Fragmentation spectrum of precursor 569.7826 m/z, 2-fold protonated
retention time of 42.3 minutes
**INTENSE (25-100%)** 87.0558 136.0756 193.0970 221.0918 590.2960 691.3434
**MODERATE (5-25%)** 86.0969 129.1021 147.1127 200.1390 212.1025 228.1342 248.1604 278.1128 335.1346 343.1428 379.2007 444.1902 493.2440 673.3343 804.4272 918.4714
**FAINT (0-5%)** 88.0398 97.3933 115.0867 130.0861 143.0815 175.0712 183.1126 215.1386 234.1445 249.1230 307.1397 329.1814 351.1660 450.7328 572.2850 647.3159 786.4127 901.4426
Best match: GYNLTPNMTK
Estimated confidence: secure, 99%
Next best: -
Chemical formula: C49H79N13O16S
Error: +1.6 ppm
Protein: Arginine kinase (PLOB_00011078, A0ABN8QZ33)
Protein positions: 175-184
Peak assignments: 147.1127 = y1, 248.1604 = y2, 379.2007 = y3, 493.2440 = y4, 590.2960 = y5, 691.3434 = y6, 804.4272 = y7, 918.4714 = y8, 221.0918 = b2, 335.1346 = b3, 129.1021 = y1-H2O, 130.0861 = y1-NH3, 572.2850 = y5-H2O, 673.3343 = y6-H2O, 786.4127 = y7-H2O, 901.4426 = y8-NH3, 450.7328 = y8-H2O^2+, 193.0970 = a2, 307.1397 = a3, 200.1390 = internal-NL-CO, 212.1025 = internal-PN, 215.1386 = internal-LT, 228.1342 = internal-NL, 278.1128 = internal-YN, 329.1814 = internal-NLT, 343.1428 = internal-PNM, 444.1902 = internal-TPNM, 86.0969 = imm. L/I, 87.0558 = imm. N, 136.0756 = imm. Y

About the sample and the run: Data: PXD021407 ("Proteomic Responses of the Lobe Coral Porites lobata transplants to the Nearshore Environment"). Species sampled: Porites lobata. Digestion enzyme: trypsin. The instrument was Q Exactive, and the fragmentation method was HCD.